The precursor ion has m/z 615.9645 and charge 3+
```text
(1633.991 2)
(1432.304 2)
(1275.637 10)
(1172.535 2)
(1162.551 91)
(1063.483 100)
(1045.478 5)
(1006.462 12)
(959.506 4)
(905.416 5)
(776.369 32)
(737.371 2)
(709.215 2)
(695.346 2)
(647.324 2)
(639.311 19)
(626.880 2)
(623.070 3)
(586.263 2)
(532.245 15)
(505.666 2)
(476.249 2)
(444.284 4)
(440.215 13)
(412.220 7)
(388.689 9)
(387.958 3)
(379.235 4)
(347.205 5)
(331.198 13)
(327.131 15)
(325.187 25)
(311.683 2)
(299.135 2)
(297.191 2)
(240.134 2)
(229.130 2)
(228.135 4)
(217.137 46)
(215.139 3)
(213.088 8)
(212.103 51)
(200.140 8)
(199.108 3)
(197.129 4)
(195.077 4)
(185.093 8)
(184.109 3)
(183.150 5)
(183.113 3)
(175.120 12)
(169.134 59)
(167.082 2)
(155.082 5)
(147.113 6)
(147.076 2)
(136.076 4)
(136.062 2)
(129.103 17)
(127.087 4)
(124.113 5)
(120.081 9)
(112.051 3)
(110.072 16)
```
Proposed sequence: IMDPNIVGTEHYETAR
Est. probability: 0.99
PTMs: none | Formula: C79H124N22O27S | Calculated monoisotopic mass: 1844.8727 Da | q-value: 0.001 | Source protein: ATP synthase subunit beta (A0A913WY50) | Residues: 419-434 | Species: Exaiptasia diaphana | Measured neutral mass: 1844.872 Da | Order not shown by the fragments: I1-P4, T14-A15
Peaks accounted for:
```text
(1633.991 2) = none
(1432.304 2) = none
(1275.637 10) = y11
(1172.535 2) = none
(1162.551 91) = y10
(1063.483 100) = y9
(1045.478 5) = y9-H2O
(1006.462 12) = y8
(959.506 4) = none
(905.416 5) = y7
(776.369 32) = y6
(737.371 2) = none
(709.215 2) = none
(695.346 2) = y12++
(647.324 2) = none
(639.311 19) = y5
(626.880 2) = none
(623.070 3) = none
(586.263 2) = none
(532.245 15) = y9++
(505.666 2) = none
(476.249 2) = y4
(444.284 4) = none
(440.215 13) = internal DPNI
(412.220 7) = none
(388.689 9) = y6++
(387.958 3) = none
(379.235 4) = none
(347.205 5) = y3
(331.198 13) = none
(327.131 15) = internal DPN
(325.187 25) = internal PNI
(311.683 2) = none
(299.135 2) = none
(297.191 2) = none
(240.134 2) = none
(229.130 2) = y2-NH3
(228.135 4) = internal NI
(217.137 46) = a2
(215.139 3) = none
(213.088 8) = internal DP
(212.103 51) = internal PN
(200.140 8) = internal NI-CO
(199.108 3) = none
(197.129 4) = none
(195.077 4) = none
(185.093 8) = internal DP-CO
(184.109 3) = internal PN-CO
(183.150 5) = none
(183.113 3) = none
(175.120 12) = y1
(169.134 59) = none
(167.082 2) = none
(155.082 5) = none
(147.113 6) = none
(147.076 2) = none
(136.076 4) = immonium Y
(136.062 2) = none
(129.103 17) = none
(127.087 4) = none
(124.113 5) = none
(120.081 9) = none
(112.051 3) = none
(110.072 16) = immonium H
```

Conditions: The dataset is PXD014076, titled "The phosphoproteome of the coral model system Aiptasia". Organism of origin: Exaiptasia diaphana. Experimental condition: material: whole anemones; extract: TiO2 phosphopeptide enrichment after high pH fractionation. enzyme=trypsin. The peak lists were processed by MaxQuant, which moves fragments of known charge to their 1+ m/z.